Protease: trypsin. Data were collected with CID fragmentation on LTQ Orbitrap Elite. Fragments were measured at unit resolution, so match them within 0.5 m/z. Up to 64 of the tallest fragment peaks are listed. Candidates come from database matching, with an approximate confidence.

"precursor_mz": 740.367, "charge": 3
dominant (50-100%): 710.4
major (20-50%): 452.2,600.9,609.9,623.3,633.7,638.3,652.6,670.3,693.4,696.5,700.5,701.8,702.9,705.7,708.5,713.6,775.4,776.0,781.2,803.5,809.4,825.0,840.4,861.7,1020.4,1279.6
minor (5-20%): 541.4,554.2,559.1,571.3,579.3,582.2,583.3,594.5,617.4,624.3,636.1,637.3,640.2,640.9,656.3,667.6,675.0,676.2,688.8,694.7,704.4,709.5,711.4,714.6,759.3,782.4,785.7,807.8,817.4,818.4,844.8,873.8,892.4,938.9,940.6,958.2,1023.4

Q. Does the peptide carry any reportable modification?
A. Yes, this peptide carries carbamylation on K15.

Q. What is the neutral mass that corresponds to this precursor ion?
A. A neutral mass of 2218.079 Da follows from (m/z − 1.00728) × 3.

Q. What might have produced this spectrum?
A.
#1 LTEQVVFSDPYMVSK[+43.0058]YNR, fairly confident, 90%

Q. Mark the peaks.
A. 452.2 = y3, 571.3 = b5, 600.9 = y9(2+), 623.3 = y4, 624.3 = y4 13C, 640.2 = b11(2+), 670.3 = b6, 701.8 = y11(2+), 705.7 = b12(2+), 710.4 = y5, 711.4 = y5 13C, 775.4 = y12(2+), 809.4 = y6, 817.4 = b7, 825.0 = y13(2+), 940.6 = y7, 1023.4 = b17(2+), 1279.6 = b11

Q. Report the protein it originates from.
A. S-methyl-5-thioribose kinase (CFC21_026333, A0A9R1JCJ9, Triticum aestivum), residues 182 to 199 (other genes whose proteins hold it: 3).